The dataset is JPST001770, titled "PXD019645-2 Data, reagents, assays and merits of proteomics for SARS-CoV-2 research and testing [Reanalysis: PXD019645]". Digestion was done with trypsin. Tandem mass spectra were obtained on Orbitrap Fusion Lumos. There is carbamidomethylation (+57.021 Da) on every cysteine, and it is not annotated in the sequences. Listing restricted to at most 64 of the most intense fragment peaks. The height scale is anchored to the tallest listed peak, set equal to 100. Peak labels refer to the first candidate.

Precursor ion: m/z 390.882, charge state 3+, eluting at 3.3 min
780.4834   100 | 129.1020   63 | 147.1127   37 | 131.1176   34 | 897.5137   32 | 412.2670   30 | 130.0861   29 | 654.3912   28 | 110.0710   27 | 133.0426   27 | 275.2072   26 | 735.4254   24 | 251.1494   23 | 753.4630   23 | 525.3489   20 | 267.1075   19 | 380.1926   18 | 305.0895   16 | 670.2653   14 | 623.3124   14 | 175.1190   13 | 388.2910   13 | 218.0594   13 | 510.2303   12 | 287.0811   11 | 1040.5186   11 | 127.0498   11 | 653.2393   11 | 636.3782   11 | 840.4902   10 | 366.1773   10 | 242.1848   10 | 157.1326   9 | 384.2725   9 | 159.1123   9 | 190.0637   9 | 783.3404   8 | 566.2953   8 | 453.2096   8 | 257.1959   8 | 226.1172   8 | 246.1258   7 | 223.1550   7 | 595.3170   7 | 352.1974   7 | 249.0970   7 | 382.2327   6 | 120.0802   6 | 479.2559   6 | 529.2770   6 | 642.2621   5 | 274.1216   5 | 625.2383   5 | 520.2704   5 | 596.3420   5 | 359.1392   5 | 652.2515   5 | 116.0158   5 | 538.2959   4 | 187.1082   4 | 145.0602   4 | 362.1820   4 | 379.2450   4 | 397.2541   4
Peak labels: y1+ at 147.1127, y2+ at 275.2072, y3+ at 388.2910, y4+ at 525.3489, y5+ at 654.3912, y6+ at 753.4630, y7+ at 840.4902, y8+ at 897.5137, y9++ at 529.2770, b2+ at 274.1216, b7+ at 783.3404, y1-H2O+ at 129.1020, y1-NH3+ at 130.0861, y2-H2O+ at 257.1959, y5-H2O+ at 636.3782, y9-NH3+ at 1040.5186, y9-H2O++ at 520.2704, a2+ at 246.1258, internal CGS-H2O at 287.0811, internal CGS at 305.0895, internal EHL-H2O at 362.1820, internal VEH at 366.1773, internal HLK at 379.2450, internal EHL at 380.1926, internal SVEH at 453.2096, immonium H at 110.0710, immonium C(cam) at 133.0426
Best candidate: LCGSVEHLKK - confident
Modifications: only the fixed ones; Elemental formula: C50H87N15O15S; Theoretical neutral mass: 1169.6227 Da; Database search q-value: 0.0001; Precursor neutral mass: 1169.624 Da; Order taken from the database: none